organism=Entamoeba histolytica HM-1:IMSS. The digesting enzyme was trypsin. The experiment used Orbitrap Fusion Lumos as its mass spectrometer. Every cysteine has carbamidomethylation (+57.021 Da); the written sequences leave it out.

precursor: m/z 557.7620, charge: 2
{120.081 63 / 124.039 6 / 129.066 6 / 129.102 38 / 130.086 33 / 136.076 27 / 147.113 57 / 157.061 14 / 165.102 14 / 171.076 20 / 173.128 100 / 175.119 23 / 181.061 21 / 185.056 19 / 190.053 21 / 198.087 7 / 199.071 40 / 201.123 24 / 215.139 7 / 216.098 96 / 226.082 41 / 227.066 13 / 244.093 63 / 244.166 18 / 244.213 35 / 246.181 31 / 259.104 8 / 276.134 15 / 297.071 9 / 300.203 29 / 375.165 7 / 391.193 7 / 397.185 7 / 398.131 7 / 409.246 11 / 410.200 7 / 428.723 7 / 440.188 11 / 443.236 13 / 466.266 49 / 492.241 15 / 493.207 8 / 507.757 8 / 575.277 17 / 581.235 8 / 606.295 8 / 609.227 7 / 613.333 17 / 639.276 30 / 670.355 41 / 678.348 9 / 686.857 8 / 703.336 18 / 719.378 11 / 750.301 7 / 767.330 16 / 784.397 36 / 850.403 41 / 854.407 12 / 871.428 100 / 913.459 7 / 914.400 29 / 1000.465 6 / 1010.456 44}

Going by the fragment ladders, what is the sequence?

Precursor at m/z 557.7620 and 2+, hence neutral mass 1113.509 Da.

From a start of water plus a proton (19.018), the y ions read from the C-terminal end:
y1 147.113: +128.095 = K
y2 246.181: +99.068 = V
y3 409.246: +163.065 = Y
y4 466.266: +57.020 = G
y5 613.333: +147.067 = F
y6 670.355: +57.022 = G
y7 784.397: +114.042 = N
y8 871.428: +87.031 = S
y9 1000.465: +129.037 = E
Going from the last y ion to the whole peptide (MH+): 114.05 = N

Result: NESNGFGYVK, 1113.509 Da (calculated).

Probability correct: 99%
Peak identities:
  147.113 y1
  246.181 y2
  409.246 y3
  466.266 y4
  613.333 y5
  670.355 y6
  784.397 y7
  871.428 y8
  1000.465 y9
  244.093 b2
  129.102 y1-H2O
  130.086 y1-NH3
  854.407 y8-NH3
  226.082 b2-H2O
  227.066 b2-NH3
  216.098 a2
  259.104 internal-SNG
  120.081 imm F
  136.076 imm Y
Likely co-fragmented peptide: SIFQM[Oxidation]TSER (2+, m/z 557.76): y1 175.119, b2 201.123, y3 391.193, y4 492.241, y5 639.276, y6 767.330, y7 914.400